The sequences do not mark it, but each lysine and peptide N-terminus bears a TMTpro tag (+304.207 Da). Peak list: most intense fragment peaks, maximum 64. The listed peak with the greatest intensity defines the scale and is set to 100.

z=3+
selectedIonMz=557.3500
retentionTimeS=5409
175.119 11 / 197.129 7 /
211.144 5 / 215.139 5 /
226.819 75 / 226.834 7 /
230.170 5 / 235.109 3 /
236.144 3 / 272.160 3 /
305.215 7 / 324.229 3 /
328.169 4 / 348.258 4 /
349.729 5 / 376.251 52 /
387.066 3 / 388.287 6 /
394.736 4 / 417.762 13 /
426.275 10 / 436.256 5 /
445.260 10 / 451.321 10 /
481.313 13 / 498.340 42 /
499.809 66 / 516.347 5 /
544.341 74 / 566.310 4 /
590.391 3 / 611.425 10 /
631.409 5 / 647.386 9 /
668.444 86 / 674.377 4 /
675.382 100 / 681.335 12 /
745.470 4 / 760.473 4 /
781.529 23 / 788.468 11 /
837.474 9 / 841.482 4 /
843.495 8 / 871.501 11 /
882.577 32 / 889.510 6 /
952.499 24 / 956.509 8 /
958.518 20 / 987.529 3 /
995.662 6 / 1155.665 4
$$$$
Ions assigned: 175.119 is y1 | 498.340 is y4 | 611.425 is y5 | 668.444 is y6 | 781.529 is y7 | 882.577 is y8 | 995.662 is y9 | 376.251 is b1 | 544.341 is b3 | 675.382 is b4 | 788.468 is b5 | 889.510 is b6 | 481.313 is y4-17 | 871.501 is b6-18 | 348.258 is a1 | 516.347 is a3 | 647.386 is a4 | 760.473 is a5 | 197.129 is IT-18 internal | 211.144 is IP internal | 215.139 is IT internal | 272.160 is TIG internal | 324.229 is IPL internal | 305.215 is whole tag
Sequences that fit:
1. APAMITIGIPLIR (high)
Formula: C71[13C]7H137N17[15N]2O18S
Calculated monoisotopic mass: 1669.0285 Da
Intensity explained: 61%
Bond coverage: 9 of 12
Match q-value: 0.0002
Source protein: Adenylate cyclase (cyaA, Q6MNW4)
Residues: 161-173
Species: Bdellovibrio bacteriovorus
Measured neutral mass: 1669.028 Da
Residues whose order the peaks leave open: P2-A3, P10-I12

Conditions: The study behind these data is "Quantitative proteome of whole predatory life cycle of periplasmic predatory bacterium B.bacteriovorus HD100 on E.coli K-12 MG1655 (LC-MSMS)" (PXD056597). The sample originates from Bdellovibrio bacteriovorus HD100. Sample conditions: strain: HD100 and K-12 MG1655; material: cell pellet; genotype: wild type; medium: Ca/HEPES buffer. Proteolysis: trypsin. MS instrument: Orbitrap Fusion Lumos.